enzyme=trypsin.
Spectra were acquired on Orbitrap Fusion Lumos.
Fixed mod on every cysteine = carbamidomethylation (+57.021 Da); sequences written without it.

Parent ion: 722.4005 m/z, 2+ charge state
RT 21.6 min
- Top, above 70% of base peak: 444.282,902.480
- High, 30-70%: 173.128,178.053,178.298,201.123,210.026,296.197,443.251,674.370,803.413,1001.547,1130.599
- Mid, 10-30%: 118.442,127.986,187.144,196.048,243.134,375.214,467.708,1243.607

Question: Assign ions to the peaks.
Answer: 444.282 y4 | 674.370 y6 | 803.413 y7 | 902.480 y8 | 1001.547 y9 | 1130.599 y10 | 201.123 b2 | 443.251 b4 | 296.197 b3-H2O | 173.128 a2 | 243.134 int. LE

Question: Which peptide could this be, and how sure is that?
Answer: VTLEVVETEPVTK
Confidence in the match: 0.99

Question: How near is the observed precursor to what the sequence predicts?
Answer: Calc. m/z 722.4007, error -0.3 ppm.

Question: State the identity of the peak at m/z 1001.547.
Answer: Ion: y9. m/z: 1001.547. Corresponds to the last 9 residues (VVETEPVTK), charge 1+.

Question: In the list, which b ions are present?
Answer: b2 and b4.

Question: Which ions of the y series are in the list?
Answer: y4, y6, y7, y8, y9 and y10.